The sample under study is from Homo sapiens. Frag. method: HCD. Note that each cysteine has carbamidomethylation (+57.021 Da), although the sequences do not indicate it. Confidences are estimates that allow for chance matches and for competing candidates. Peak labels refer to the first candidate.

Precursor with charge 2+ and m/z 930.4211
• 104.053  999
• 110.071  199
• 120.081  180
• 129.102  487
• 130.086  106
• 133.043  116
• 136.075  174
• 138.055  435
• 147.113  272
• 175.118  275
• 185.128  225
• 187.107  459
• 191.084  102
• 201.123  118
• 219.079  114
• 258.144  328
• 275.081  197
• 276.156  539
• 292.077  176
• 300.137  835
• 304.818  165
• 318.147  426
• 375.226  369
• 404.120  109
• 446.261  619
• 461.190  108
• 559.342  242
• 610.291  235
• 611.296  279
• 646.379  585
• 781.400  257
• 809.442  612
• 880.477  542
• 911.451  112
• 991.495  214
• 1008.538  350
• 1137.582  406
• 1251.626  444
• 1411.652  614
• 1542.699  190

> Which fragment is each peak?
147.113 -> y(1), 276.156 -> y(2), 375.226 -> y(3), 446.261 -> y(4), 559.342 -> y(5), 646.379 -> y(6), 809.442 -> y(7), 880.477 -> y(8), 1008.538 -> y(9), 1137.582 -> y(10), 1251.626 -> y(11), 1411.652 -> y(12), 1542.699 -> y(13), 187.107 -> b(2), 318.147 -> b(3), 129.102 -> y(1)-H2O, 130.086 -> y(1)-NH3, 258.144 -> y(2)-H2O, 300.137 -> b(3)-H2O, 185.128 -> int. LA, 191.084 -> int. SM-CO, 201.123 -> int. SL, 219.079 -> int. SM, 275.081 -> int. CN, 292.077 -> int. MC, 104.053 -> imm(M), 133.043 -> imm(C(cam)), 136.075 -> imm(Y)

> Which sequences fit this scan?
{"VSMMCNEQAYSLAVEK": "firm"}

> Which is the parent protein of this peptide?
NADH dehydrogenase [ubiquinone] iron-sulfur protein 2, mitochondrial (NDUFS2, O75306), residues 142 to 157.

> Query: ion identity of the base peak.
The peak at m/z 104.053 is imm(M): the immonium ion of methionine.

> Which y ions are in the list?
y1, y2, y3, y4, y5, y6, y7, y8, y9, y10, y11, y12 and y13.

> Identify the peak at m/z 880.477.
The annotation at m/z 880.477 is y(8), which stands for the last 8 residues (AYSLAVEK), charge 1+.